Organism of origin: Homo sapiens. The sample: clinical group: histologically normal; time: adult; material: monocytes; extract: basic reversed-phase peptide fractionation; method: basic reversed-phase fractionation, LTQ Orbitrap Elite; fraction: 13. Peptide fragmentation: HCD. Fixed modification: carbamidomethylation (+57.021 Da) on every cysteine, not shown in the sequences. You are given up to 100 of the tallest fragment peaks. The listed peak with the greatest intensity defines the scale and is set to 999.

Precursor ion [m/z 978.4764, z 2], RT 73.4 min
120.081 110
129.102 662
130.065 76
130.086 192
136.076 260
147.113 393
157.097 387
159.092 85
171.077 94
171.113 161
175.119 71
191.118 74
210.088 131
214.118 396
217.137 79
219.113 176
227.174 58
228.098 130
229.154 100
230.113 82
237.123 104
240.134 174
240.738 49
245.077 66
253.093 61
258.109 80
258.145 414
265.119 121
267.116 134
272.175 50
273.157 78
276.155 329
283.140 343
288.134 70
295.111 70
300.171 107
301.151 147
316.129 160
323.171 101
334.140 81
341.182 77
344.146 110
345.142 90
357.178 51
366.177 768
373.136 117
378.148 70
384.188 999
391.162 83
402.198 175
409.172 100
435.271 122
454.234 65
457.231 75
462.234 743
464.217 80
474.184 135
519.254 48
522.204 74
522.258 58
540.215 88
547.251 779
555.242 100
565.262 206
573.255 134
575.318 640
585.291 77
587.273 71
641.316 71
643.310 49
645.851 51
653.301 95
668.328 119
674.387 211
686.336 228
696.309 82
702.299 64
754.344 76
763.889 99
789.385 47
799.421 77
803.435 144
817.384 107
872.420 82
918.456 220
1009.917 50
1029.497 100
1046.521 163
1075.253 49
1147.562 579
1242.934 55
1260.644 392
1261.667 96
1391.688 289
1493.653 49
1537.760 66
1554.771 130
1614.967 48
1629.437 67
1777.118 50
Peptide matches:
1) [Carbamyl]-IGSTYMLTQDEVLWEK, 99%
Modifications: carbamylation on the N-terminus
Calculated monoisotopic mass: 1954.9346 Da
Mass error: +1.8 ppm
Bonds covered: 15 of 15
From protein: Major vault protein (MVP, Q14764)
Organism: Homo sapiens
Order taken from the database: none
Peak identities: y1+ 147.113, y2+ 276.155, y3+ 462.234, y4+ 575.318, y5+ 674.387, y6+ 803.435, y7+ 918.456, y8+ 1046.521, y9+ 1147.562, y10+ 1260.644, y11+ 1391.688, b1+ 157.097, b2+ 214.118, b3+ 301.151, b4+ 402.198, b5+ 565.262, b6+ 696.309, y1-NH3+ 130.086, y2-H2O+ 258.145, y8-NH3+ 1029.497, b3-H2O+ 283.140, b4-H2O+ 384.188, b5-H2O+ 547.251, a1+ 129.102, a3+ 273.157, TQ internal 230.113, TY-CO internal 237.123, DE internal 245.077, TY internal 265.119, YM-CO internal 267.116, LW-CO internal 272.175, WE-CO internal 288.134, YM internal 295.111, LW internal 300.171, WE internal 316.129, DEV internal 344.146, TQD internal 345.142, QDE internal 373.136, GSTY internal 409.172, DEVL internal 457.231, TQDE internal 474.184, immonium Y 136.076, immonium W 159.092